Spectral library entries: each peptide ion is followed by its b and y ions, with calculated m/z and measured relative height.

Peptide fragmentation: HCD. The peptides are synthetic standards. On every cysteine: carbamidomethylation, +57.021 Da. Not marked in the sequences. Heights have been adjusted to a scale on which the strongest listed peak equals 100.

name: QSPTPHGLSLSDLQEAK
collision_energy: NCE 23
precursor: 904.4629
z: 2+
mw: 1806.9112
mz_values: [147.113, 216.098, 218.150, 347.193, 414.198, 475.251, 588.335, 648.310, 697.867, 703.362, 790.394, 795.892, 796.918, 818.416, 831.410, 840.434, 990.510, 1018.532, 1160.616, 1220.591, 1394.727]
intensity_values: [2, 4, 14, 9, 15, 4, 24, 9, 36, 3, 8, 10, 100, 4, 17, 20, 20, 4, 17, 11, 26]
assignment: ["y1", "b2", "y2", "y3", "b4", "y4", "y5", "b6", "y13 2+", "y6", "y7", "b15 2+", "y15 2+", "b8", "b16 2+", "y16 2+", "y9", "b10", "y11", "b12", "y13"]

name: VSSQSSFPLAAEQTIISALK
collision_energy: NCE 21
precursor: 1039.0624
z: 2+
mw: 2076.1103
mz_values: [147.113, 187.108, 260.197, 331.234, 402.198, 418.266, 489.230, 531.350, 576.262, 644.434, 677.901, 723.331, 745.482, 751.435, 820.384, 838.467, 873.540, 902.496, 933.468, 946.012, 1002.583, 1004.505, 1073.620, 1075.542, 1144.657, 1257.741, 1354.794, 1501.862, 1546.775, 1588.895, 1659.859, 1675.927]
intensity_values: [3, 1, 3, 3, 6, 13, 5, 9, 6, 3, 3, 38, 4, 4, 1, 2, 4, 3, 6, 10, 11, 10, 21, 5, 13, 3, 100, 13, 2, 8, 2, 6]
assignment: ["y1", "b2", "y2", "y3", "b4", "y4", "b5", "y5", "b6", "y6", "y13 2+", "b7", "y7", "y14 2+", "b8", "y16 2+", "y8", "y17 2+", "b9", "y18 2+", "y9", "b10", "y10", "b11", "y11", "y12", "y13", "y14", "b15", "y15", "b16", "y16"]

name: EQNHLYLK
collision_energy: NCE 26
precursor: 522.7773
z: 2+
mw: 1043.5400
mz_values: [147.113, 258.108, 260.197, 337.205, 394.227, 423.260, 458.256, 509.210, 536.344, 622.294, 673.403, 785.358, 787.446, 898.442]
intensity_values: [100, 17, 58, 3, 4, 49, 11, 12, 30, 20, 21, 42, 44, 40]
assignment: ["y1", "b2", "y2", "y5 2+", "y6 2+", "y3", "y7 2+", "b4", "y4", "b5", "y5", "b6", "y6", "b7"]